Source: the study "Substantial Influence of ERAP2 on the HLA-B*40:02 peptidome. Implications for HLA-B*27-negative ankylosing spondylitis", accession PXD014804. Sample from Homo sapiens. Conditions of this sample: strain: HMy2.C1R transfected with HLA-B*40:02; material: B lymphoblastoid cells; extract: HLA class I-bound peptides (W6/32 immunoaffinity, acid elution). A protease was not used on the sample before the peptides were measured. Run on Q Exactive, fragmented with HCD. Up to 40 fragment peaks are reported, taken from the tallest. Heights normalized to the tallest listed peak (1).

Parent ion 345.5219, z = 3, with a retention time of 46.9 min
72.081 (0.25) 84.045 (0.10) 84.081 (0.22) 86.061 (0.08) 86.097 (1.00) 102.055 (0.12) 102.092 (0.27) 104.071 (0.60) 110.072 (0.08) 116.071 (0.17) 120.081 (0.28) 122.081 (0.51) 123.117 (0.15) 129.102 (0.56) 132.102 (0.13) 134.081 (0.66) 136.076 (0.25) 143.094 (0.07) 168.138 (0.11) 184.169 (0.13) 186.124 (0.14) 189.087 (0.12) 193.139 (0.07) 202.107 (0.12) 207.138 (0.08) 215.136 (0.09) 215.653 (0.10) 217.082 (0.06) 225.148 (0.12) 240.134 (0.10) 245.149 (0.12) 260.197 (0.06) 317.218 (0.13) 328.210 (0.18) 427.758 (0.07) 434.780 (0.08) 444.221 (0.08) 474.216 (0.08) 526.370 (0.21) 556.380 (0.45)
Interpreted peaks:
* 132.102 = y1
* 260.197 = y2
* 317.218 = y3
* 217.082 = b2
* 474.216 = b4
* 189.087 = a2
* 84.045 = immonium E-H2O
* 84.081 = immonium K-NH3
* 86.097 = immonium L/I
* 102.055 = immonium E
* 120.081 = immonium F
Sequence: SEKEPFGKL
Estimated confidence: secure, 99%
Mods: none
Chemical formula: C47H75N11O15
Calculated mass: 1033.5444 Da
Error: -0.5 ppm
Bond coverage: 5 of 8
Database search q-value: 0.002
Source protein: Lysine-specific demethylase RSBN1L (RSBN1L, Q6PCB5)
Residues: 21-29
Observed mass: 1033.544 Da
Residues whose order the peaks leave open: S1-E2, K3-E4, P5-F6